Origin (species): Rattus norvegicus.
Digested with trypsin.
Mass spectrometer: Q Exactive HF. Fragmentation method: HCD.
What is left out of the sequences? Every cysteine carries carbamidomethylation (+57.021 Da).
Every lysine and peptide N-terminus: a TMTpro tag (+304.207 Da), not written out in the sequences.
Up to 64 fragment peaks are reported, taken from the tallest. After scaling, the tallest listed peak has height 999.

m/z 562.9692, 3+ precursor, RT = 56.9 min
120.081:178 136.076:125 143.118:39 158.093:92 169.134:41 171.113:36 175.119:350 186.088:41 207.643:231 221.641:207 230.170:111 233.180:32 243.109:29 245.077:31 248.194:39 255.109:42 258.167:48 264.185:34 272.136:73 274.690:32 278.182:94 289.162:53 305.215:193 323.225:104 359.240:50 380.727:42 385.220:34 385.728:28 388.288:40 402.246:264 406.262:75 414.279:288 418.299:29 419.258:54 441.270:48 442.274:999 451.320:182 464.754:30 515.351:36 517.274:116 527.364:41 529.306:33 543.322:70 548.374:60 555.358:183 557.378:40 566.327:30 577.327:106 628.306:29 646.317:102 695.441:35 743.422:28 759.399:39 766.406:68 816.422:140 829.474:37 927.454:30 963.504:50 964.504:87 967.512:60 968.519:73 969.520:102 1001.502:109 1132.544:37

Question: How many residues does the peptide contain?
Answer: It contains 12 residues.

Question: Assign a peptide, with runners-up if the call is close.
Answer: HLMGQGLEDLNR
How sure: 99%

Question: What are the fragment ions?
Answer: internal-GL-CO 143.118; y1-NH3 158.093; internal-GL 171.113; y1 175.119; internal-GQ 186.088; b1²⁺ 221.641; internal-GQG 243.109; internal-ED 245.077; y2-NH3 272.136; b2²⁺ 278.182; y2 289.162; intact tag 305.215; y3-NH3 385.220; y3 402.246; a1 414.279; b1 442.274; b6²⁺ 464.754; y4 517.274; a2 527.364; b2 555.358; y5-H2O 628.306; y5 646.317; b4 743.422; y6 759.399; y7 816.422; y8-NH3 927.454; y9 1001.502; y10 1132.544

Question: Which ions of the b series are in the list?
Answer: b1, b2, b4 and b6.

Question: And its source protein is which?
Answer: Cytochrome P450 family 8 subfamily B member 1 (Cyp8b1, G3V8J2), residues 128 to 139.